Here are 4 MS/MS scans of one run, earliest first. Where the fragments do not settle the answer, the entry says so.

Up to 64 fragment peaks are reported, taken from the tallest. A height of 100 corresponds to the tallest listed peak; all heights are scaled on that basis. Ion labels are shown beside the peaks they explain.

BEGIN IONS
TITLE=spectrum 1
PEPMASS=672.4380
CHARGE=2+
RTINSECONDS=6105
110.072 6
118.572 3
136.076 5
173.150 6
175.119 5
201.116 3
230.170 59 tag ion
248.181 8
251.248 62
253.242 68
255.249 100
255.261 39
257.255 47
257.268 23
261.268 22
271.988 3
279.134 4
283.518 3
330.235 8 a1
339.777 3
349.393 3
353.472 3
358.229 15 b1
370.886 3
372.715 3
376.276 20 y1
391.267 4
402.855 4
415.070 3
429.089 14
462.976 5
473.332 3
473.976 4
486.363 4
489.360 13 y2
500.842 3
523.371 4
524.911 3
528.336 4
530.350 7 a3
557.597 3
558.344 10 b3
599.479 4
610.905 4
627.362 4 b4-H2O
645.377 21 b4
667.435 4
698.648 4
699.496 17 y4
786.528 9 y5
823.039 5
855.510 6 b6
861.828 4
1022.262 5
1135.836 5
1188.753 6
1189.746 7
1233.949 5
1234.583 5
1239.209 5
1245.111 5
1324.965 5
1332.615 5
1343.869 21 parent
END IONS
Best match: [+229.1629]-QSLSPIIK[+229.1629], tentative, 60%
Neutral mass: 1342.861 Da

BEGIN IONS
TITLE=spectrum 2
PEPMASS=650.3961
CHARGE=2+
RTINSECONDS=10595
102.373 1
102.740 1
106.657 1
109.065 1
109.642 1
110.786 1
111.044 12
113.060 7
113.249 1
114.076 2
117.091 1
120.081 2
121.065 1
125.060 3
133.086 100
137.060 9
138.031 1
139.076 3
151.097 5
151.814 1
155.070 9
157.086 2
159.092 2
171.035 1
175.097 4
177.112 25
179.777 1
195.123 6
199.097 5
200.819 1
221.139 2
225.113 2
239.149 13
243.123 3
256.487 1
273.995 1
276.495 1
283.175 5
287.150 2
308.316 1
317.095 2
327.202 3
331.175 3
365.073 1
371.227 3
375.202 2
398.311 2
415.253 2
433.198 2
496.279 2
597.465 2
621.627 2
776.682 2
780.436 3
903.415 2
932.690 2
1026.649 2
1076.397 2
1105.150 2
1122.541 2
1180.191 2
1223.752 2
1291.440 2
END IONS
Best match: unidentified
Neutral mass: 1298.778 Da

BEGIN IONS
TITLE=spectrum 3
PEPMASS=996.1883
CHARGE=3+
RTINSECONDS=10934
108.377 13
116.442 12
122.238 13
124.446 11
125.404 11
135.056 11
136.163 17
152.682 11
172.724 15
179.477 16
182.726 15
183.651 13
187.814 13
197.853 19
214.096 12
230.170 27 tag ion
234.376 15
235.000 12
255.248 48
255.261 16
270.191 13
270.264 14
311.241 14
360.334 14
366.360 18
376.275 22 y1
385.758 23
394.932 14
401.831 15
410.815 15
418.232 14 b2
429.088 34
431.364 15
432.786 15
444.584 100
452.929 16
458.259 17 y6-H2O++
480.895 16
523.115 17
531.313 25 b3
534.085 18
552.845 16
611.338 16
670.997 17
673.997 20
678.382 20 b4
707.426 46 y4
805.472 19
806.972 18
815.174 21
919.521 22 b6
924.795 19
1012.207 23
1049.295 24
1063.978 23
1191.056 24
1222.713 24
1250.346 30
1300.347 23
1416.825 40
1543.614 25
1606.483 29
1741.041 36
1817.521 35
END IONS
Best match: [+229.1629]-MGIFLQSGYNLC[+57.0215]TEPLPEPSFK[+229.1629], fair, 70%
Neutral mass: 2985.543 Da

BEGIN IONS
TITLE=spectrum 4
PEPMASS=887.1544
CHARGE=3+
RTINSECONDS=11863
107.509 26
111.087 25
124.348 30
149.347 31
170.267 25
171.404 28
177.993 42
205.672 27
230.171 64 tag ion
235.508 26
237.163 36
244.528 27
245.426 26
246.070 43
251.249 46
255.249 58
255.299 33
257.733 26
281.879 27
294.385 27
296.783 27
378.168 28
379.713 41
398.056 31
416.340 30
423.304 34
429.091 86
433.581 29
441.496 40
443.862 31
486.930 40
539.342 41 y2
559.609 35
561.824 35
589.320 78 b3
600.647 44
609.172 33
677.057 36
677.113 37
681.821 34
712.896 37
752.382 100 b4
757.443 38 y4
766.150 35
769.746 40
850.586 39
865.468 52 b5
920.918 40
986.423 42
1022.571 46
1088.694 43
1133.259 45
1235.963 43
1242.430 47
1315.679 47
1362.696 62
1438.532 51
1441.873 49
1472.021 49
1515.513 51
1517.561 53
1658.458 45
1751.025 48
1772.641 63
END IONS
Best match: [+229.1629]-FPDYLTVSPPISDLQAFYK[+229.1629], tentative, 60%
Neutral mass: 2658.441 Da

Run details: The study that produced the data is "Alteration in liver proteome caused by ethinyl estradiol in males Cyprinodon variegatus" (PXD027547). Material from Cyprinodon variegatus was analysed. Conditions of this sample: run type: fraction series; material: liver; sex: male; TMT mix: 5 ethinyl estradiol 100 ng/L pools and 5 solvent control (DMSO) pools; time: 7 days exposure. Peptides were generated by digestion with trypsin. Instrument used: LTQ Orbitrap Elite.